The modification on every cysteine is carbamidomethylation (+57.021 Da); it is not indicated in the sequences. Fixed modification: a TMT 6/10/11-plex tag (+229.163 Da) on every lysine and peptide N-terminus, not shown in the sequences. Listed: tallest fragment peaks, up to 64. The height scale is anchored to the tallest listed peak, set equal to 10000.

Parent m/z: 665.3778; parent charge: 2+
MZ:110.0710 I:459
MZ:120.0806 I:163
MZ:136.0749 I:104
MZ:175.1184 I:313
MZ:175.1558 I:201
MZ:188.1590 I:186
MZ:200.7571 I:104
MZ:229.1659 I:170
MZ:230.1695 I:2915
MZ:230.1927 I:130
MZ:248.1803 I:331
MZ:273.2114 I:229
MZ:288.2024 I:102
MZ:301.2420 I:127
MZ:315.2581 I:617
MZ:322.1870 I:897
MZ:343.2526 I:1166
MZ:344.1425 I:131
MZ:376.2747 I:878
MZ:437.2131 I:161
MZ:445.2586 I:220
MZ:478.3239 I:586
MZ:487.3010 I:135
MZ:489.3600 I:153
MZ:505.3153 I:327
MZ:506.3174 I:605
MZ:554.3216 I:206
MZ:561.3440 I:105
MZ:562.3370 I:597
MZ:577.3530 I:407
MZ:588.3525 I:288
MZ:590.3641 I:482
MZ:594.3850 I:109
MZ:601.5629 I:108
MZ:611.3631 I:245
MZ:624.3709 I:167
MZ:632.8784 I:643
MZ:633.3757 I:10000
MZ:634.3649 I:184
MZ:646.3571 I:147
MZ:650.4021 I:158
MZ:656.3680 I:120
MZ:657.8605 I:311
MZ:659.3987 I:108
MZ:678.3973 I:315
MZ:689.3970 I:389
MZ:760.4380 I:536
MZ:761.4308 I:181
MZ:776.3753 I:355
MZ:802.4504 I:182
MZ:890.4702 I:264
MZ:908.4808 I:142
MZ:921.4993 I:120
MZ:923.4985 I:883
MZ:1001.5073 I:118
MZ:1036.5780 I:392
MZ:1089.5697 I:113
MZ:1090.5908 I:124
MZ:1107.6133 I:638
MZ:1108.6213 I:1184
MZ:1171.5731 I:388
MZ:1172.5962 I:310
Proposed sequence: LYATM[Oxidation]EK
Conf.: firm
Molecular formula: C54[13C]8H102N10[15N]2O17S
Calculated monoisotopic mass: 1328.7416 Da
Precursor mass error: -0.4 ppm
Matched intensity: 63%
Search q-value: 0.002
Order taken from the database: none
Annotation: 136.0749 imm Y; 230.1695 intact tag; 315.2581 a1; 343.2526 b1; 376.2747 y1; 478.3239 a2; 487.3010 y2-H2O; 505.3153 y2; 506.3174 b2; 577.3530 b3; 588.3525 y3-CH4SO; 633.3757 parent-CH4SO 2+; 650.4021 a4; 656.3680 parent-H2O 2+; 678.3973 b4; 689.3970 y4-CH4SO; 760.4380 y5-CH4SO; 923.4985 y6-CH4SO

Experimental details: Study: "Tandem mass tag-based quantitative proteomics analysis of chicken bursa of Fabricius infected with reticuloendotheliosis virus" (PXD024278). The sample derives from Gallus gallus. Proteolytic enzyme: trypsin. MS/MS on Q Exactive Plus, fragmentation by HCD.